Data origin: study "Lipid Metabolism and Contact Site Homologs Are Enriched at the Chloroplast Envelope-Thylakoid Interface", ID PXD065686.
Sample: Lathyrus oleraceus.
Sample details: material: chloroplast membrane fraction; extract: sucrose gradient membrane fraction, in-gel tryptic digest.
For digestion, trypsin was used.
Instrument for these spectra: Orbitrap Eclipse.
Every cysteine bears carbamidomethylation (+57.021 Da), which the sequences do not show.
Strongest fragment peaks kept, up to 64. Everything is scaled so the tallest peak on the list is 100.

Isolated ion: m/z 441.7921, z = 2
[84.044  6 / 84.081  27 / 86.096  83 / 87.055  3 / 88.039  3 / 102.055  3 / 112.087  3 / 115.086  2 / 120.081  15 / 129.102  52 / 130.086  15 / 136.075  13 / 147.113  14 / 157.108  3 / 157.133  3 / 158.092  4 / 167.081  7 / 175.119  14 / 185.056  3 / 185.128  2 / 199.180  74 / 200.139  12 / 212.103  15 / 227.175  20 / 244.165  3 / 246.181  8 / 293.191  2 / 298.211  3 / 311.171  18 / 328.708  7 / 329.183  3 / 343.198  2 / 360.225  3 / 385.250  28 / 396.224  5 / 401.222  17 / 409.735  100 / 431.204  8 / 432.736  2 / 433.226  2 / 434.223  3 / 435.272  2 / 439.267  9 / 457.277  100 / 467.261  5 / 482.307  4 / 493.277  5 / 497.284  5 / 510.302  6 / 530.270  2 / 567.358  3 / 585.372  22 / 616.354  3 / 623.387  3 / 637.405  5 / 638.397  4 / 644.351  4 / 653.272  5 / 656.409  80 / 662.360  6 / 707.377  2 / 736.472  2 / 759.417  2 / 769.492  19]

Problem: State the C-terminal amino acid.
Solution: Lysine, K.

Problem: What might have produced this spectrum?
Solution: LLAKPNVK
Posterior probability: 0.99

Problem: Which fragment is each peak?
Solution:
| m/z | ion |
|---|---|
| 84.081 | Imm-K-NH3 |
| 86.096 | Imm-L/I |
| 87.055 | Imm-N |
| 129.102 | y(1)-H2O |
| 130.086 | y(1)-NH3 |
| 147.113 | y(1) |
| 157.133 | internal LA-CO |
| 185.128 | internal LA |
| 199.180 | a(2) |
| 200.139 | internal AK |
| 212.103 | internal PN |
| 227.175 | b(2) |
| 246.181 | y(2) |
| 293.191 | y(5)²⁺ |
| 298.211 | b(3) |
| 311.171 | internal PNV |
| 328.708 | y(6)²⁺ |
| 343.198 | y(3)-NH3 |
| 360.225 | y(3) |
| 385.250 | y(7)²⁺ |
| 439.267 | y(4)-H2O |
| 457.277 | y(4) |
| 585.372 | y(5) |
| 637.405 | b(6) |
| 656.409 | y(6) |
| 736.472 | b(7) |
| 769.492 | y(7) |